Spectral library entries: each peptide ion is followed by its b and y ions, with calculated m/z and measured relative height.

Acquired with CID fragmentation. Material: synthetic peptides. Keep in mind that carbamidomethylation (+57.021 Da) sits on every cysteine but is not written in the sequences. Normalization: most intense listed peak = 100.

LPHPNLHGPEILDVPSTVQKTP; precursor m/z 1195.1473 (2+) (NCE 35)
345.213	1	y3
348.203	1	b3
445.256	1	b4
473.272	1	y4
559.299	2	b5
572.340	1	y5
603.325	1	b11 2+
649.372	1	y12 2+
672.383	4	b6
673.388	1	y6
717.380	2	b13 2+
760.420	1	y7
762.419	1	y14 2+
766.915	3	b14 2+
809.442	12	b7
815.441	1	b15 2+
857.473	23	y8
859.460	2	y16 2+
866.463	5	b8
909.481	3	b17 2+
956.541	44	y9
959.015	10	b18 2+
973.023	18	y18 2+
1021.549	32	y19 2+
1023.044	32	b19 2+
1071.568	7	y10
1087.092	40	b20 2+
1090.079	100	y20 2+
1092.558	6	b10
1137.616	64	b21 2+
1138.605	9	y21 2+
1184.652	1	y11
1205.643	8	b11
1297.736	3	y12
1318.727	7	b12
1426.779	1	y13
1433.754	64	b13
1523.832	4	y14
1532.822	54	b14
1580.853	11	y15
1629.875	1	b15
1716.907	2	b16
1717.912	5	y16
1817.954	2	b17
1830.996	2	y17
1917.023	9	b18
1945.039	2	y18

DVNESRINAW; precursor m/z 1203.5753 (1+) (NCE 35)
390.177	1	y3
458.188	1	b4
503.261	1	y4
545.220	1	b5
659.362	2	y5
701.321	7	b6
746.394	39	y6
814.405	1	b7
875.437	3	y7
928.448	6	b8
989.480	4	y8
999.485	9	b9
1088.548	100	y9

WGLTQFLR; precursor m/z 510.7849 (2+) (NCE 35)
175.119	28	y1
244.108	41	b2
282.169	1	y4 2+
288.203	27	y2
332.692	1	y5 2+
357.192	27	b3
389.235	4	y6 2+
435.271	46	y3
458.240	11	b4
563.330	40	y4
586.298	8	b5
664.378	100	y5
733.367	4	b6
777.462	46	y6
834.483	42	y7
846.451	9	b7

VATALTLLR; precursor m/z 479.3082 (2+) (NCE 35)
171.113	19	b2
175.119	9	y1
272.160	13	b3
288.203	23	y2
308.213	1	y5 2+
343.198	14	b4
394.255	45	y7 2+
401.287	29	y3
429.774	3	y8 2+
456.282	43	b5
502.335	87	y4
557.329	15	b6
615.419	63	y5
670.413	12	b7
686.456	28	y6
783.497	15	b8
787.504	100	y7
858.541	5	y8

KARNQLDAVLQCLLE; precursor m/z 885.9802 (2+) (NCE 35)
261.145	1	y2
356.240	3	b3
374.229	1	y3
413.730	1	b7 2+
470.283	6	b4
498.783	14	b9 2+
534.259	14	y4
598.342	9	b5
662.318	16	y5
699.370	25	b12 2+
711.426	28	b6
755.912	76	b13 2+
775.402	17	y6
786.414	2	y13 2+
821.933	5	y14 2+
826.453	100	b7
874.470	1	y7
897.490	28	b8
945.507	21	y8
996.559	94	b9
1060.534	2	y9
1109.643	73	b10
1173.618	2	y10
1237.701	56	b11
1301.677	1	y11
1397.732	2	b12
1415.720	1	y12
1510.816	3	b13
1571.821	3	y13
1623.900	1	b14
1642.858	3	y14

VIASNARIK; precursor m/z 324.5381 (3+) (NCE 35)
147.113	1	y1
213.160	53	b2
244.171	1	y4 2+
260.197	1	y2
284.197	2	b3
301.193	2	y5 2+
344.709	10	y6 2+
356.709	1	b7 2+
371.229	4	b4
380.227	100	y7 2+
413.251	1	b8 2+
416.298	1	y3
436.769	81	y8 2+
485.272	1	b5
487.335	1	y4
556.309	1	b6
601.378	1	y5
688.410	1	y6
759.447	1	y7